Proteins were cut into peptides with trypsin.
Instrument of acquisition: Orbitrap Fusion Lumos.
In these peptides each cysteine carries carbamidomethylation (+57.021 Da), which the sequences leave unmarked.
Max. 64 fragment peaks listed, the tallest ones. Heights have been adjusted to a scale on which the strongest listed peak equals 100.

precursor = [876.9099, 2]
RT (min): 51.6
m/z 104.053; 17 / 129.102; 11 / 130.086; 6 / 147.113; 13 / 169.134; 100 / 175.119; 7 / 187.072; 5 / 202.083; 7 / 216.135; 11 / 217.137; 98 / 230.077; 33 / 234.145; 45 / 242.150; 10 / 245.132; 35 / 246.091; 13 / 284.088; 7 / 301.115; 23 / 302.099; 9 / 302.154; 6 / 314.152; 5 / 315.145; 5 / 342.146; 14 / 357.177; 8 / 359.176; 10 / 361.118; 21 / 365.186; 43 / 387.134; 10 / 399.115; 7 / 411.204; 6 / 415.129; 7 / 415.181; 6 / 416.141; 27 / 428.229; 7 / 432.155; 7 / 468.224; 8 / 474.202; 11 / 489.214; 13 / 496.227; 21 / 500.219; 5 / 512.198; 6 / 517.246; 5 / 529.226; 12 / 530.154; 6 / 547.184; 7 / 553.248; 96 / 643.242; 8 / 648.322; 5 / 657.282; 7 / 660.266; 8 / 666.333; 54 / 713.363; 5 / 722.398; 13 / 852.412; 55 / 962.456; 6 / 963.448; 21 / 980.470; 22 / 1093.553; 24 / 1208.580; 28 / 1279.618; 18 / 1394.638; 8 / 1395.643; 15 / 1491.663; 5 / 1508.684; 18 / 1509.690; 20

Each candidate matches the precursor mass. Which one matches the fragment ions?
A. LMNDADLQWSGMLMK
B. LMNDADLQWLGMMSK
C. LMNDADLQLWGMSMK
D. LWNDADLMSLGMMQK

B
Matched b and y ions per candidate: 13 for A, 17 for B, 15 for C and 1 for D.

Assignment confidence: confident, 99%
Peaks accounted for:
217.14,a2
553.25,y5
852.41,y7
666.33,y6
234.15,y2
365.19,y3
245.13,b2
230.08,ND internal
1208.58,y10
416.14,NDAD internal
1093.55,y9
301.12,NDA internal
980.47,y8
963.45,y8-NH3
361.12,MND internal
496.23,y4
1509.69,y13 isotope
1508.68,y13
1279.62,y11
104.05,imm(M)
342.15,b3-NH3
147.11,y1
246.09,MN internal
474.20,b4
129.10,y1-H2O
216.14,y2-H2O
359.18,b3
242.15,LQ internal
302.10,DAD internal
643.24,b6-NH3
660.27,b6
357.18,DLQ internal
1394.64,y12
428.23,LQW internal
202.08,ND-CO internal
432.16,MNDA internal
415.18,DADL internal
130.09,y1-NH3
302.15,LGM internal
962.46,y8-H2O
648.32,y6-H2O
187.07,DA internal
315.15,QW internal
1491.66,y13-NH3